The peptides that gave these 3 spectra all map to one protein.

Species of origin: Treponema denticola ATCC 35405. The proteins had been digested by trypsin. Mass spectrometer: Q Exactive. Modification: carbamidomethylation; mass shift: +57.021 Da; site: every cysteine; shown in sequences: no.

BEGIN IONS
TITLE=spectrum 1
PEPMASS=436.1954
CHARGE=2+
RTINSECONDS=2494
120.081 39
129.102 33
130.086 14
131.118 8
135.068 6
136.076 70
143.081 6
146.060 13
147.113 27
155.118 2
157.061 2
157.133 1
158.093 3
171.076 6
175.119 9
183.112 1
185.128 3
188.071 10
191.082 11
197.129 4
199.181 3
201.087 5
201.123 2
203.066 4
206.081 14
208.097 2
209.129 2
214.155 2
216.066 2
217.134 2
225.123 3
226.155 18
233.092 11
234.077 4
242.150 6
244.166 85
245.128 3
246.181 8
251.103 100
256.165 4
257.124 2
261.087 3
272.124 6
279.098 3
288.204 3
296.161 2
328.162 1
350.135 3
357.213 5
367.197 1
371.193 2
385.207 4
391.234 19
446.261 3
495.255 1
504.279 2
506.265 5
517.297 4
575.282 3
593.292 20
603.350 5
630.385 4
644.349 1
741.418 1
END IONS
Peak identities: [(147.113, "y1"), (244.166, "y2"), (391.234, "y3"), (506.265, "y4"), (593.292, "y5"), (279.098, "b2"), (129.102, "y1-H2O"), (130.086, "y1-NH3"), (226.155, "y2-H2O"), (575.282, "y5-H2O"), (261.087, "b2-H2O"), (251.103, "a2"), (203.066, "internal SD"), (217.134, "internal FP-CO"), (245.128, "internal FP"), (350.135, "internal SDF"), (120.081, "Imm-F"), (136.076, "Imm-Y")]
What it could be:
#1 DYSDFPK (99%)

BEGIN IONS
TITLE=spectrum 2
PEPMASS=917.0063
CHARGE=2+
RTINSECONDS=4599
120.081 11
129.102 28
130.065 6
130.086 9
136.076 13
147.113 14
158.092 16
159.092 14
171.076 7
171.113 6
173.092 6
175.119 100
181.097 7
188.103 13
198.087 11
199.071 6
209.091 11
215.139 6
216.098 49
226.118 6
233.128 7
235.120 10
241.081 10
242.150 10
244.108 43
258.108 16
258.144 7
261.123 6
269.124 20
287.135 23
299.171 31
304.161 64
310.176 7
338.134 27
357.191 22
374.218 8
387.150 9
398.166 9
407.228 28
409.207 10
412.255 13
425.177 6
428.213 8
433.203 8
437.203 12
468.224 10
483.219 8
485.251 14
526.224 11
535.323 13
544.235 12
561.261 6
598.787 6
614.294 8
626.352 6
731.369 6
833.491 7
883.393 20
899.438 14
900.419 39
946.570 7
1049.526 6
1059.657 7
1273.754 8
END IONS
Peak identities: [(147.113, "y1"), (310.176, "y2"), (407.228, "y3"), (535.323, "y4"), (833.491, "y7"), (946.570, "y8"), (1059.657, "y9"), (1273.754, "y11"), (216.098, "b2"), (287.135, "b3"), (129.102, "y1-H2O"), (130.086, "y1-NH3"), (198.087, "b2-H2O"), (199.071, "b2-NH3"), (269.124, "b3-H2O"), (188.103, "a2"), (299.171, "internal INA"), (412.255, "internal LINA"), (136.076, "Imm-Y")]
What it could be:
#1 NTASSVDVLINALKPYK (99%)

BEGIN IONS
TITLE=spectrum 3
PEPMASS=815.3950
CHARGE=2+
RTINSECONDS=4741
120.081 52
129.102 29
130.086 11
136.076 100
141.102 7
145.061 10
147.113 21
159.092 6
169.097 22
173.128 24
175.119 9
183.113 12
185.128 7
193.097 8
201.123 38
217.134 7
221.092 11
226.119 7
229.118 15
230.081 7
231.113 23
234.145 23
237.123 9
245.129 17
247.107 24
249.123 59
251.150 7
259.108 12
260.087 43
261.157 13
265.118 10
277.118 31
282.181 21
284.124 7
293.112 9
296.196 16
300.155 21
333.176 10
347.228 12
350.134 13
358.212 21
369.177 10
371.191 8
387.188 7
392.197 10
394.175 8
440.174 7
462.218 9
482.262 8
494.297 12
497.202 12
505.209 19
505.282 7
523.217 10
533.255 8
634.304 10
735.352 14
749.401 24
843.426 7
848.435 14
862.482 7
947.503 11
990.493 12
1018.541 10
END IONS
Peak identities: [(147.113, "y1"), (234.145, "y2"), (347.228, "y3"), (494.297, "y4"), (843.426, "y7"), (990.493, "y8"), (277.118, "b2"), (129.102, "y1-H2O"), (130.086, "y1-NH3"), (259.108, "b2-H2O"), (523.217, "b4-H2O"), (249.123, "a2"), (350.134, "internal GYE"), (497.202, "internal FGYE"), (120.081, "Imm-F"), (136.076, "Imm-Y")]
What it could be:
#1 EFYTVFGYEFLSK (99%)
Likely also present: SGDLDPAILPFIMNK, 2+, precursor 815.93. Ions: b2 145.061, b3 260.087, y2 261.157, y3 392.197, y4 505.282, y6 749.401, y7 862.482

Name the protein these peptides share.
Lipoprotein, putative (TDE_2540, Q73JX3).

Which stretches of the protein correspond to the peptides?
EFYTVFGYEFLSK (217-229), DYSDFPK (640-646), NTASSVDVLINALKPYK (759-775).

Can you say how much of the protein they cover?
The peptides include 37 of the 928 residues of the protein (4%).